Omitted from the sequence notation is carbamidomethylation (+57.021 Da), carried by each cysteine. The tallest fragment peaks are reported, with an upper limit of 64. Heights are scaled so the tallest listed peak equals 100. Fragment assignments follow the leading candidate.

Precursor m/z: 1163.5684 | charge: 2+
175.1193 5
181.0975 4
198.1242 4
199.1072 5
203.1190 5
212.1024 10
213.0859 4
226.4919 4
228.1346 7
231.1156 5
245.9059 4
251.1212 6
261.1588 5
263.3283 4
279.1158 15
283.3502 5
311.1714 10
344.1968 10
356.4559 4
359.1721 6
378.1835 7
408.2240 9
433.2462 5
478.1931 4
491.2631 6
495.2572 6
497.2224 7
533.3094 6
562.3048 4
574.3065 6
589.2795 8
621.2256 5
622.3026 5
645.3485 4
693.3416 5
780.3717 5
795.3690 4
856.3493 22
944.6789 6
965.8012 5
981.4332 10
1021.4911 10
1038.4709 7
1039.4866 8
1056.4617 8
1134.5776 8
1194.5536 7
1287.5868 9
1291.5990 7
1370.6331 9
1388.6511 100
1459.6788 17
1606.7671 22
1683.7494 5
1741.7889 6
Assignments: 212.10 -> int. PN | 228.13 -> int. VQ | 231.12 -> int. MV | 251.12 -> a2 | 261.16 -> int. IF | 279.12 -> b2 | 311.17 -> int. PNV | 359.17 -> int. MVQ | 378.18 -> b3 | 408.22 -> int. PPNV | 433.25 -> int. TIFA | 495.26 -> int. PPNVS | 533.31 -> y4 | 589.28 -> b5-H2O | 795.37 -> y14-NH3²⁺ | 981.43 -> y8 | 1194.55 -> y10 | 1291.60 -> y11 | 1370.63 -> y12-H2O | 1388.65 -> y12 | 1459.68 -> y13 | 1606.77 -> y14
Peptide candidates:
1. FMVQTIFAPPNVSDMDSLWK (probable)
Molecular formula: C107H160N24O30S2; Theoretical neutral mass: 2325.1174 Da; Error: +2.1 ppm; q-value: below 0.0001; Protein: Vesicle-associated membrane protein-associated protein A (VAPA, A0A8P4G5P0); Protein positions: 88-107; Organism: Dicentrarchus labrax

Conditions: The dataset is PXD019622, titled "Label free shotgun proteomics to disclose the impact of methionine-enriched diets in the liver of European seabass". Material from Dicentrarchus labrax was analysed. Sample conditions: material: liver; time: 85 days of feeding. Proteolysis: trypsin. Acquisition was done on Q Exactive.